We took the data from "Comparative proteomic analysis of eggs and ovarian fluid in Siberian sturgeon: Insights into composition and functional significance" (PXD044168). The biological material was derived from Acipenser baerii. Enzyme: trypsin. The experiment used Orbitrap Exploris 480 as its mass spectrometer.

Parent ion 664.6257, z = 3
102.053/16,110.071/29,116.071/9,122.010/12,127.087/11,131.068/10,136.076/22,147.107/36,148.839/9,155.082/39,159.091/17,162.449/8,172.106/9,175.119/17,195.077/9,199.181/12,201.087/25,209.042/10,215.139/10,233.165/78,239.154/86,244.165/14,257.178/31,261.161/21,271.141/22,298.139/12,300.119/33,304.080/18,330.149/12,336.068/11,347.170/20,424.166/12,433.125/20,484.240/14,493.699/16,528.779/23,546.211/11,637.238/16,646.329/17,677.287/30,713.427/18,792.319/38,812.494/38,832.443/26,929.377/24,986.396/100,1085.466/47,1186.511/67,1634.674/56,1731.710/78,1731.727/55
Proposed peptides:
#1 IFPGC[Methylthio]ELTVGHDTNDDGR (confidence 99%)
Calculated mass: 1990.8513 Da
Bonds covered: 10 of 17
Order not fixed by the main ion series: I1-F2, G4-L7, T13-D15, D16-G17
Marked peaks: 110.071 -> imm(H); 127.087 -> internal PG-CO; 155.082 -> internal PG; 175.119 -> y1; 215.139 -> internal LT; 233.165 -> a2; 261.161 -> b2; 304.080 -> internal PGC[Methylthio]; 336.068 -> internal GC[Methylthio]E; 347.170 -> y3; 433.125 -> internal PGC[Methylthio]E; 493.699 -> y9 2+; 546.211 -> internal PGC[Methylthio]EL; 677.287 -> y6; 792.319 -> y7; 929.377 -> y8; 986.396 -> y9; 1085.466 -> y10; 1186.511 -> y11; 1634.674 -> y15; 1731.710 -> y16